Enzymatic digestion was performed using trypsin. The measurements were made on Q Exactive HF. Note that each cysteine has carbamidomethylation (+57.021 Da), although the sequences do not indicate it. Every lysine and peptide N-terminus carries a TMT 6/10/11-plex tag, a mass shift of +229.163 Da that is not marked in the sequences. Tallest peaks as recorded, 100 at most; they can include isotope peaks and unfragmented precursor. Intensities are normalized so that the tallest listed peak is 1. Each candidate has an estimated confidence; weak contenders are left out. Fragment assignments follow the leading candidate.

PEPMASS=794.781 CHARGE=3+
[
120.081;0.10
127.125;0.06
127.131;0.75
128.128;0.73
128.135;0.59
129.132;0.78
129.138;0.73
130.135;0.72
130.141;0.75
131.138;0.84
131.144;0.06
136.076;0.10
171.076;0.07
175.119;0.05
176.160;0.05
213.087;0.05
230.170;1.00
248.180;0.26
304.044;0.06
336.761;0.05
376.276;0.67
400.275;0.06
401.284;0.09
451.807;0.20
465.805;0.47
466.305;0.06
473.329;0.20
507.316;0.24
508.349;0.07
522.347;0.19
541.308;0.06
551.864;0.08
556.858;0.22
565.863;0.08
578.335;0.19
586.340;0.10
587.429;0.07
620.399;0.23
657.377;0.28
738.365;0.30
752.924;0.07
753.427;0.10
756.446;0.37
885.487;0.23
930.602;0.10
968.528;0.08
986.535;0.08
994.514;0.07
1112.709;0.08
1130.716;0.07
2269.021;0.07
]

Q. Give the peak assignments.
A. 127.125: tag reporter, 127.131: tag reporter, 128.128: tag reporter, 128.135: tag reporter, 129.132: tag reporter, 129.138: tag reporter, 130.135: tag reporter, 130.141: tag reporter, 131.138: tag reporter, 131.144: tag reporter, 230.170: tag ion, 376.276: y1, 401.284: b3^2+, 465.805: b4^2+, 466.305: b4^2+ M+1, 507.316: y2, 522.347: b5^2+, 556.858: b6-H2O^2+, 565.863: b6^2+, 587.429: b1, 620.399: y3, 752.924: b9^2+, 753.427: b9^2+ M+1, 930.602: b4, 1112.709: b6-H2O, 1130.716: b6

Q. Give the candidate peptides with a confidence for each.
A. KLTELSMQDEELMK
ID confidence: 99%

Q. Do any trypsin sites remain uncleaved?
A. 1, C-terminal to K1.

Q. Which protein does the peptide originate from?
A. Mitochondrial import inner membrane translocase subunit Tim10 (Timm10, P62073), residues 68 to 81.

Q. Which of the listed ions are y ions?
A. y1, y2 and y3.

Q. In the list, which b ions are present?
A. b1, b3, b4, b5, b6 and b9.